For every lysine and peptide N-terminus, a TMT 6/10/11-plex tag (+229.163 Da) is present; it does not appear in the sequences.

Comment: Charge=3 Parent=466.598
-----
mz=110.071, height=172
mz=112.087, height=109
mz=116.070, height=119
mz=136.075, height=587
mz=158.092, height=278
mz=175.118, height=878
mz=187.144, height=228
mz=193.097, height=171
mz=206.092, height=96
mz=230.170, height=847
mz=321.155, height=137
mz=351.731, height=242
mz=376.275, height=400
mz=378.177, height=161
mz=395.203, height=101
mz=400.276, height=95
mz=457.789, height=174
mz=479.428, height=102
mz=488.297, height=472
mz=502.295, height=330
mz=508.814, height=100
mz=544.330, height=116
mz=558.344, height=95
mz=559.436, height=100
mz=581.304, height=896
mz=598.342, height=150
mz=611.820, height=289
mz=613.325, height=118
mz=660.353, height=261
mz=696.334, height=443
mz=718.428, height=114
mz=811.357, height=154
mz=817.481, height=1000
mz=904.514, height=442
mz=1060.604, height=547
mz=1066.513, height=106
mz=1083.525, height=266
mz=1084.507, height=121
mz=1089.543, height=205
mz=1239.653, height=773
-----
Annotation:
- y1 +R, 175.12
- y3 +GY, 395.20
- y5 +SV, 581.30
- y6 +D, 696.33
- y7 +D, 811.36
- b2 2+ +KD, 351.73
- b3 +D, 817.48
- b4 +S, 904.51
- b5 2+ +V, 502.30
- b6 +G, 1060.60
- y1-NH3, 158.09
- y2-NH3, 321.16
- y3-NH3, 378.18
- a1, 559.44
- imm. R-NH3, 112.09
- imm. Y, 136.08
- whole tag, 230.17
Putative peptide: KDDSVGYR
Assignment confidence: 99%
Calculated monoisotopic mass: 1396.7716 Da; Matched intensity: 60%; Bonds covered: 7 of 7; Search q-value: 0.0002; Measured neutral mass: 1396.772 Da; Order not fixed by the main ion series: none

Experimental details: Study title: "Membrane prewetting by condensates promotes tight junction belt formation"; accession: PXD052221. The origin of the sample is Canis lupus familiaris. The sample: strain: MDCK-II. Cleavage enzyme: trypsin. Instrument for these spectra: Orbitrap Fusion Lumos.